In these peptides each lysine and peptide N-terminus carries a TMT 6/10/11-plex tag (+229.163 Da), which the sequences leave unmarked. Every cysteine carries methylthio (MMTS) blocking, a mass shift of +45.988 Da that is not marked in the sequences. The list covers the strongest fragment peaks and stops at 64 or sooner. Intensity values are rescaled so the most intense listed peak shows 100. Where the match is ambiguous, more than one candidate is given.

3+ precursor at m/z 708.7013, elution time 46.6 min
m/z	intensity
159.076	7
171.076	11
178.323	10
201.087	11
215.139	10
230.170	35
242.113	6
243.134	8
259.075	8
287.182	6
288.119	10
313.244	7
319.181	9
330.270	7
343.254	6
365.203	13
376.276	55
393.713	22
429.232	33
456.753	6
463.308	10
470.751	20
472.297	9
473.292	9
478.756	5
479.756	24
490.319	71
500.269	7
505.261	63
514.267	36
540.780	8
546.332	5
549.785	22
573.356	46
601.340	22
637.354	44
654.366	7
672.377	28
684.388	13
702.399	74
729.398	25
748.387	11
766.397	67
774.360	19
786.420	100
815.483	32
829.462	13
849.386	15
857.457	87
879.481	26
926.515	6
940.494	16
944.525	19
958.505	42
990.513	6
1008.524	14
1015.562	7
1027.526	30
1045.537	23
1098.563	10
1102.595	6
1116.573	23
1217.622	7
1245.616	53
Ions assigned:
- 376.276: y1 +K
- 490.319: y2 +N
- 637.354: y3 +M(+15.99)
- 319.181: y3^2
- 766.397: y4 +E
- 879.481: y5 +I
- 1008.524: y6 +Q(+0.98)
- 343.254: b1 +L
- 472.297: b2 +E
- 601.340: b3 +E
- 672.377: b4 +A
- 729.398: b5 +G
- 786.420: b6 +G
- 857.457: b7 +A
- 958.505: b8 +T
- 1045.537: b9 +S
- 1116.573: b10 +A
- 1245.616: b11 +Q(+0.98)
- 473.292: y2-17
- 573.356: y3-64
- 287.182: y3-64^2
- 702.399: y4-64
- 748.387: y4-18
- 815.483: y5-64
- 944.525: y6-64
- 990.513: y6-18
- 1015.562: y7-64
- 1102.595: y8-64
- 654.366: b4-18
- 940.494: b8-18
- 1027.526: b9-18
- 1098.563: b10-18
- 829.462: a7
- 1217.622: a11
- 159.076: SA internal
- 201.087: EA internal
- 215.139: Q(+0.98)I-28 internal
- 243.134: Q(+0.98)I internal
- 288.119: SAQ(+0.98) internal
- 230.170: tag ion
Peptide: LEEAGGATSAQ(+0.98)IEM(+15.99)NK (prob. 98%)
Elemental formula: C83[13C]8H152N20[15N]2O33S | Mass error: -0.1 ppm | Bonds covered: 15 of 15 | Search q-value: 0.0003 | Neutral mass: 2123.082 Da | Residues whose order the peaks leave open: none

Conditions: Sample species: Mus musculus. Sample conditions: strain: C57BL/6J; material: quadriceps muscle; extract: TiO2 phosphopeptide enrichment (acetyl-lysine flow-through); sex: male; mixed groups: young, aged, aged + Corylin, pooled reference. Enzyme used for proteolysis: trypsin. Instrument used: Orbitrap Fusion Lumos.